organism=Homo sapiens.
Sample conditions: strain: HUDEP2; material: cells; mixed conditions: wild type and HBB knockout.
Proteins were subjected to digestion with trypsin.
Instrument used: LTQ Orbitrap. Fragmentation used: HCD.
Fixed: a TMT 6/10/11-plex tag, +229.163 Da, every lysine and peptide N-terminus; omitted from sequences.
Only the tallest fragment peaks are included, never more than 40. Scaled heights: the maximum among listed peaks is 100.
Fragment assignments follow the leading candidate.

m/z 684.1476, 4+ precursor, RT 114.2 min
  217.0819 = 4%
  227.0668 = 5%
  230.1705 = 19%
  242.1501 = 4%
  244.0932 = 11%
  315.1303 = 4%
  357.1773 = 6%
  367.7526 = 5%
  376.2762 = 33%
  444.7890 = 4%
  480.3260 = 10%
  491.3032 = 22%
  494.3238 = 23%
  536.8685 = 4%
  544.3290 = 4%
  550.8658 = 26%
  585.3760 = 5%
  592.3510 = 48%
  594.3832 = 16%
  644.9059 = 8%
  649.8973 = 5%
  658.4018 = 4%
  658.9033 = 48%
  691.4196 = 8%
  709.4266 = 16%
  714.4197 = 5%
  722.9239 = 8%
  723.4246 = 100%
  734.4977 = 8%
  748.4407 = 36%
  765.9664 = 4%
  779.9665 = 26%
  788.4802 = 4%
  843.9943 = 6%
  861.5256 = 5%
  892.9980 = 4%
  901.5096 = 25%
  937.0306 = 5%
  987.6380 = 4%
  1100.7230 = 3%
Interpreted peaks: internal-SE 217.0819 | whole tag 230.1705 | internal-LQ 242.1501 | internal-QD 244.0932 | internal-QDA 315.1303 | internal-LQD 357.1773 | b2++ 367.7526 | y1 376.2762 | b4++ 444.7890 | y2 491.3032 | b5++ 494.3238 | b6++ 550.8658 | b7-H2O++ 585.3760 | y3 592.3510 | b7++ 594.3832 | b8-H2O++ 649.8973 | b8++ 658.9033 | y4 691.4196 | b9-H2O++ 714.4197 | b9++ 723.4246 | b2 734.4977 | y5 748.4407 | b10++ 779.9665 | b11++ 843.9943 | y6 861.5256 | b12-NH3++ 892.9980 | b12++ 901.5096 | b13++ 937.0306 | b5 987.6380 | b6 1100.7230
Top candidate: FKPGVISEELQDALGVTDK
Match confidence: near certain
Precursor error: +1.6 ppm; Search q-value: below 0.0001; From protein: Zinc finger CCHC domain-containing protein 8 (ZCCHC8, Q6NZY4); Position in protein: 286-304; Observed mass: 2732.561 Da; Order taken from the database: F1-K2, P3-G4